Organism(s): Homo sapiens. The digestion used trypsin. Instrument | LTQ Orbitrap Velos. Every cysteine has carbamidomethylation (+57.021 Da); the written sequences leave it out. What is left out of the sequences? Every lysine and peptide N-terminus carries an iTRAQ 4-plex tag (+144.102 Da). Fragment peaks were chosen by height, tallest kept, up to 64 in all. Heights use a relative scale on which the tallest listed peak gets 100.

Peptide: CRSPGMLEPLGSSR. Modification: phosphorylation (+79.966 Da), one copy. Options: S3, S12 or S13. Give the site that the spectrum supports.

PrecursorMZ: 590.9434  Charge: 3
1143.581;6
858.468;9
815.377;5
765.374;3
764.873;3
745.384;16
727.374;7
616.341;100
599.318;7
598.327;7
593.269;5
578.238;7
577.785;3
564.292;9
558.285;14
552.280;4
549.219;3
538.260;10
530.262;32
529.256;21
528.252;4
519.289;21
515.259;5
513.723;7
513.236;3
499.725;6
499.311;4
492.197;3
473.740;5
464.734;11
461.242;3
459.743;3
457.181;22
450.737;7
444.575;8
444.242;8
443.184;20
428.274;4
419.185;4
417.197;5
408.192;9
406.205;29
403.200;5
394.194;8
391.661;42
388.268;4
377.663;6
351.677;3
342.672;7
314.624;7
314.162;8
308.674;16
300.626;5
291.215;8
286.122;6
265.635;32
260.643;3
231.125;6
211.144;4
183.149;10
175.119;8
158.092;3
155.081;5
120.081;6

The evidence from b5++ at 391.661, y4 at 406.205 and y6 at 616.341 fits S3 and not S12. S3 fits b5++ at 391.661, y4 at 406.205 and y6 at 616.341; the alternative, S13, fails to. It is on S3, making the peptide CRS[+79.9663]PGMLEPLGSSR.

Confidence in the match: very strong, 99%
Assignments:
| m/z | ion |
|---|---|
| 155.081 | int. PG |
| 158.092 | y1-NH3 |
| 175.119 | y1 |
| 183.149 | int. PL-CO |
| 211.144 | int. PL |
| 231.125 | b2++ |
| 265.635 | b3-H3PO4++ |
| 286.122 | int. PGM |
| 308.674 | y6++ |
| 314.162 | b4-H3PO4++ |
| 314.624 | b3++ |
| 342.672 | b5-H3PO4++ |
| 391.661 | b5++ |
| 406.205 | y4 |
| 408.192 | b6-H3PO4++ |
| 457.181 | b6++ |
| 461.242 | b2 |
| 464.734 | b7-H3PO4++ |
| 513.723 | b7++ |
| 515.259 | y10-NH3++ |
| 519.289 | y5 |
| 528.252 | int. PGMLE |
| 529.256 | b8-H3PO4++ |
| 530.262 | b3-H3PO4 |
| 558.285 | parent-H3PO4+++ |
| 577.785 | b9-H3PO4++ |
| 598.327 | y6-H2O |
| 599.318 | y6-NH3 |
| 616.341 | y6 |
| 727.374 | y7-H2O |
| 745.384 | y7 |
| 815.377 | b6-H3PO4 |
| 858.468 | y8 |
| 1143.581 | y11 |